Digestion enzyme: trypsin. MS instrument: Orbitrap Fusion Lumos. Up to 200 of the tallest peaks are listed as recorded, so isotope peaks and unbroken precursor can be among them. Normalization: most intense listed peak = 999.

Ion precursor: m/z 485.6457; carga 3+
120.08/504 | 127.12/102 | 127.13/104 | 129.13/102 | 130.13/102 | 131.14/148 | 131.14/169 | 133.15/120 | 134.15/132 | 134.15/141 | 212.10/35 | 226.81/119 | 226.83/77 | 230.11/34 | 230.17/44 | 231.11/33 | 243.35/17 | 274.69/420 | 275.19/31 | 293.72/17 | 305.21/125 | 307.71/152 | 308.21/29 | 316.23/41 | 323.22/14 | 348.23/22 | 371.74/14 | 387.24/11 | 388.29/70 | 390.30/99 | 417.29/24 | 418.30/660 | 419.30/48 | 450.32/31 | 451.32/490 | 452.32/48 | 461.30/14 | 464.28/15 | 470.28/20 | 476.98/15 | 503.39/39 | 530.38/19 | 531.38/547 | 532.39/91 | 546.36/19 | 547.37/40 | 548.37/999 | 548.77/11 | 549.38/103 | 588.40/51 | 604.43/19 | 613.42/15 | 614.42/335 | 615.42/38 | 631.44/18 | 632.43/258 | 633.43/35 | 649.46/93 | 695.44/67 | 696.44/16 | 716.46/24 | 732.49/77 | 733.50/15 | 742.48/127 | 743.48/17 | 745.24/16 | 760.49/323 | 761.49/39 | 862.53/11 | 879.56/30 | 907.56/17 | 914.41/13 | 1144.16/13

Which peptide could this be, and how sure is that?
1. (tmtpro)-LLTQFPK(tmtpro) (99%)

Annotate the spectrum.
120.08 is F immonium | 127.12 is reporter | 127.13 is reporter | 129.13 is reporter | 130.13 is reporter | 131.14 is reporter | 131.14 is reporter | 133.15 is reporter | 134.15 is reporter | 134.15 is reporter | 212.10 is int TQ-H2O | 230.11 is int TQ | 274.69 is y2^2 | 275.19 is y2^2+i | 305.21 is tag ion | 348.23 is y3^2 | 390.30 is a1 | 418.30 is b1 | 419.30 is b1+i | 451.32 is y1 | 452.32 is y1+i | 503.39 is a2 | 531.38 is b2 | 532.39 is b2+i | 548.37 is y2 | 549.38 is y2+i | 604.43 is a3 | 614.42 is b3-H2O | 615.42 is b3-H2O+i | 632.43 is b3 | 633.43 is b3+i | 695.44 is y3 | 696.44 is y3+i | 732.49 is a4 | 733.50 is a4+i | 742.48 is b4-H2O | 743.48 is b4-H2O+i | 760.49 is b4 | 761.49 is b4+i | 879.56 is a5 | 907.56 is b5

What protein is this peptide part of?
Adventurous gliding motility protein U (agmU, Q6MMZ1), residues 170 to 176.